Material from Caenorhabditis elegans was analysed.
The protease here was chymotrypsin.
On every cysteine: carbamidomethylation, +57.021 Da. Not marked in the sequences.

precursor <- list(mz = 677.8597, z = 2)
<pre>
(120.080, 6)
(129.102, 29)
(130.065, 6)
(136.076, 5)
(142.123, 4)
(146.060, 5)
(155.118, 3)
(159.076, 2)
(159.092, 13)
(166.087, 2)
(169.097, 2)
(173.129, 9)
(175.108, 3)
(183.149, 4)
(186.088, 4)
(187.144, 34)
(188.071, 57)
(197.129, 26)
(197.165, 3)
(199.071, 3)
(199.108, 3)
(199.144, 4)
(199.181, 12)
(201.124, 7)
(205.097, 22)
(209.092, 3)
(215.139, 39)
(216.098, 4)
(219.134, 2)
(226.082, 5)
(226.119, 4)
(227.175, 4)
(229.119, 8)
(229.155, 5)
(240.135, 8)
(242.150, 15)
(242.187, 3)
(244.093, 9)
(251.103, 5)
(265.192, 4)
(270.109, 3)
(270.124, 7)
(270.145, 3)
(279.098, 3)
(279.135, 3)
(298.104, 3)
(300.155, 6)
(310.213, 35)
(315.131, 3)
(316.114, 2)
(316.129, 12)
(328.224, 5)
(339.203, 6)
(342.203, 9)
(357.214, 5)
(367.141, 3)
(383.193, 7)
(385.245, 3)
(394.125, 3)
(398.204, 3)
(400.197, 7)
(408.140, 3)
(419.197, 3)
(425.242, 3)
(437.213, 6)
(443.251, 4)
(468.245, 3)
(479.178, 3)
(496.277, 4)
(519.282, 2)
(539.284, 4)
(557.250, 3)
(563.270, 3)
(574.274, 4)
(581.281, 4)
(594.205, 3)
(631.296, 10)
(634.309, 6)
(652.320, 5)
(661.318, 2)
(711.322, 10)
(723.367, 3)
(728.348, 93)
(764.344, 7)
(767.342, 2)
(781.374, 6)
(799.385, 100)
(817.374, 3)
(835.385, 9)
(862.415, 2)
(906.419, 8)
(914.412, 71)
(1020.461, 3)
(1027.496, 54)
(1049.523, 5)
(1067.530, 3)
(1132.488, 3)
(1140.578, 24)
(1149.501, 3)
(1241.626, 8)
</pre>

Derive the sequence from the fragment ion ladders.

Neutral mass 1353.705 Da (precursor m/z 677.8597, 2+).

y ions: C-terminus first, starting mass water plus a proton (19.018):
y1 166.087: +147.069 = F
y3 437.213: +271.126 = a gap that may be D + R (this step gives no order)
y4 574.274: +137.061 = H
y5 631.296: +57.022 = G
y6 728.348: +97.052 = P
y7 799.385: +71.037 = A
y8 914.412: +115.027 = D
y9 1027.496: +113.084 = L/I
y10 1140.578: +113.082 = L/I
y11 1241.626: +101.048 = T
How far from the last y ion to MH+? 113.09 = L/I

Beginning at a proton (1.007), read the b ions from the N-terminus:
b2 215.139: +214.132 = a gap that may be L/I + T (this step gives no order)
b3 328.224: +113.085 = L/I

These singly charged ions give only part of the sequence: LTLLDAPGH(271.126 Da)F. Any L could be I.

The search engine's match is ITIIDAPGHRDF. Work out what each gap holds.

The gap of 271.126 is RD, calculated 271.128.
Peptide mass: 1353.704 Da (calculated).

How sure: near certain
What each peak is:
immonium F	120.080
y1	166.087
AP internal	169.097
a2	187.144
b2-H2O	197.129
II-CO internal	199.181
ID-CO internal	201.124
b2	215.139
APG internal	226.119
II internal	227.175
ID internal	229.119
IDA internal	300.155
b3-H2O	310.213
b3	328.224
IID internal	342.203
y7²⁺	400.197
y3	437.213
TIID internal	443.251
y4-NH3	557.250
PGHRD internal	563.270
y4	574.274
y5	631.296
y6-NH3	711.322
y6	728.348
y7-H2O	781.374
y7	799.385
y8	914.412
y9	1027.496
y10	1140.578
y11	1241.626